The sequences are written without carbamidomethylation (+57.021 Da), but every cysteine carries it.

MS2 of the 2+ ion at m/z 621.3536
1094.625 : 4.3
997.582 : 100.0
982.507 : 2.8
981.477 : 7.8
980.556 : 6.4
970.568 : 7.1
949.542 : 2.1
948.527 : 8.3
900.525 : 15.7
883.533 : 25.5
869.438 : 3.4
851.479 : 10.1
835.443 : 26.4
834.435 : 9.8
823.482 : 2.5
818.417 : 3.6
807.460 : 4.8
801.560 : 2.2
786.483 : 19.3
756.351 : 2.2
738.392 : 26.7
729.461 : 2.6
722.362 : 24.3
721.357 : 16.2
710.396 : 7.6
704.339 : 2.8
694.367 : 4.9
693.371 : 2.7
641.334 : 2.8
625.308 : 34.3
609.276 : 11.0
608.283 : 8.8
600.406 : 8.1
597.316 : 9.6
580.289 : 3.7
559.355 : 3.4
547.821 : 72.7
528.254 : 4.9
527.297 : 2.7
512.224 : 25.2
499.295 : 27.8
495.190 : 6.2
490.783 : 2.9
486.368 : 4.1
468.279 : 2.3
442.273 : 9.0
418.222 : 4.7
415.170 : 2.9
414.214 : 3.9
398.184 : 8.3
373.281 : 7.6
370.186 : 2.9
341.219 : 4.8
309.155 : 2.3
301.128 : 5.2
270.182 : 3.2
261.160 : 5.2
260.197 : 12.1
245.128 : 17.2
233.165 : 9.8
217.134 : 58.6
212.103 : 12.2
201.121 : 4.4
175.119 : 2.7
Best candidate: FPPNWNILIK
Posterior probability: 0.99
PTMs: none | Error: -3.4 ppm | Intensity explained: 70% | Bond coverage: 8 of 9 | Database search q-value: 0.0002
Peak annotations:
1094.625 : 4.3 y9
997.582 : 100.0 y8
982.507 : 2.8 b8
981.477 : 7.8 ?
980.556 : 6.4 y8-NH3
970.568 : 7.1 ?
949.542 : 2.1 ?
948.527 : 8.3 ?
900.525 : 15.7 y7
883.533 : 25.5 ?
869.438 : 3.4 b7
851.479 : 10.1 ?
835.443 : 26.4 ?
834.435 : 9.8 ?
823.482 : 2.5 ?
818.417 : 3.6 ?
807.460 : 4.8 ?
801.560 : 2.2 ?
786.483 : 19.3 y6
756.351 : 2.2 b6
738.392 : 26.7 internal PNWNIL
729.461 : 2.6 ?
722.362 : 24.3 internal PPNWNI
721.357 : 16.2 ?
710.396 : 7.6 ?
704.339 : 2.8 ?
694.367 : 4.9 ?
693.371 : 2.7 ?
641.334 : 2.8 ?
625.308 : 34.3 internal PNWNI
609.276 : 11.0 internal PPNWN
608.283 : 8.8 ?
600.406 : 8.1 y5
597.316 : 9.6 ?
580.289 : 3.7 ?
559.355 : 3.4 ?
547.821 : 72.7 y9^2
528.254 : 4.9 internal NWNI
527.297 : 2.7 internal WNIL
512.224 : 25.2 internal PNWN
499.295 : 27.8 y8^2
495.190 : 6.2 ?
490.783 : 2.9 y8-NH3^2
486.368 : 4.1 y4
468.279 : 2.3 ?
442.273 : 9.0 ?
418.222 : 4.7 ?
415.170 : 2.9 internal NWN
414.214 : 3.9 internal WNI
398.184 : 8.3 internal PNW
373.281 : 7.6 y3
370.186 : 2.9 ?
341.219 : 4.8 internal NIL
309.155 : 2.3 internal PPN
301.128 : 5.2 internal NW
270.182 : 3.2 ?
261.160 : 5.2 ?
260.197 : 12.1 y2
245.128 : 17.2 b2
233.165 : 9.8 ?
217.134 : 58.6 a2
212.103 : 12.2 internal PN
201.121 : 4.4 ?
175.119 : 2.7 ?

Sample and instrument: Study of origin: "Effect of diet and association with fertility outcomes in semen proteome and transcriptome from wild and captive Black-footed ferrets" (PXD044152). Sample from Mustela nigripes. Sample details: material: semen (pooled by diet group); method: C18 nanoLC 60 min, Orbitrap Exploris 480, data-dependent acquisition. Digest: trypsin.